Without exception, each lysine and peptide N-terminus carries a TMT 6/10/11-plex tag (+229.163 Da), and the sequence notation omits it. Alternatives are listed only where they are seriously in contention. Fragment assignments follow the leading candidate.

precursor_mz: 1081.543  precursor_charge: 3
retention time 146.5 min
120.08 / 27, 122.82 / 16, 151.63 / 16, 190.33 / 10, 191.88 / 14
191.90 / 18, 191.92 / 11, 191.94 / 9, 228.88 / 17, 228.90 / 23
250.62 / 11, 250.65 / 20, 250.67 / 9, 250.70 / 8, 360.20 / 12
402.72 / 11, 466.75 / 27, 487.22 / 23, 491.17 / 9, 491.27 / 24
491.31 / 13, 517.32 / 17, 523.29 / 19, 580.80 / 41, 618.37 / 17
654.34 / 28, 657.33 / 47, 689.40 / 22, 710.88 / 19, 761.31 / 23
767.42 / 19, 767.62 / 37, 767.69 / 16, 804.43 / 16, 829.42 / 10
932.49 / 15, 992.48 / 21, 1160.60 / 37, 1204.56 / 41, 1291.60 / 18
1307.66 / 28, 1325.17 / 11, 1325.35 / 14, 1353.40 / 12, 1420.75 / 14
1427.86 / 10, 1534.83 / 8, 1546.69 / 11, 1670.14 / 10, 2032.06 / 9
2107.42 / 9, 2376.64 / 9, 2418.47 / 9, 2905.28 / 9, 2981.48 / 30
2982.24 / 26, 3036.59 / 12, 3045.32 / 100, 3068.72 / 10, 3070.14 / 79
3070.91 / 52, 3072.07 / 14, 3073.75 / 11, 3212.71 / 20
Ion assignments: 360.20 y3 | 657.33 y6 | 829.42 y8 | 992.48 y9 | 1204.56 y11 | 1291.60 y12 | 517.32 b3 | 618.37 b4 | 689.40 b5 | 804.43 b6 | 932.49 b7 | 1160.60 b9 | 1307.66 b10 | 1420.75 b11 | 120.08 imm F
Candidate sequences:
1. STVTADQLDFIIVATM[Oxidation]SPDYATPAEANR: firm, 99%
PTMs: oxidation on M16; Molecular formula: C138[13C]4H225N34[15N]O49S; Calculated monoisotopic mass: 3241.6016 Da; Matched intensity: 26%; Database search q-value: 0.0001; Source protein: Beta-ketoacyl-[acyl-carrier-protein] synthase III (fabH, A0A7Y7QEP6); Observed mass: 3241.607 Da

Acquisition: The origin of the sample is Lacticaseibacillus rhamnosus. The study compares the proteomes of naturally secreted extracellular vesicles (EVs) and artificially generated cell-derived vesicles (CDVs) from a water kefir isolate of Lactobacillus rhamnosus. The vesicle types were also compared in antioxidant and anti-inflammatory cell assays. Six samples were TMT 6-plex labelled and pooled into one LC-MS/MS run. Vesicles lysed in 8 M urea, reduced with DTT, alkylated with iodoacetamide, trypsin digested, C18 desalted, TMT 6-plex labelled and pooled; nano-LC on PepMap C18 50 cm, 180 min gradient, Orbitrap Exploris 480. The sample: strain: BS-Pro-8 (KCTC 15876BP); material: bacterial vesicles (extracellular vesicles and cell-derived vesicles, pooled); method: TMT 6-plex, nano-LC C18, Orbitrap Exploris 480; tmt channels: extracellular vesicles and cell-derived vesicles. Digested with trypsin. Tandem mass spectra were obtained by HCD.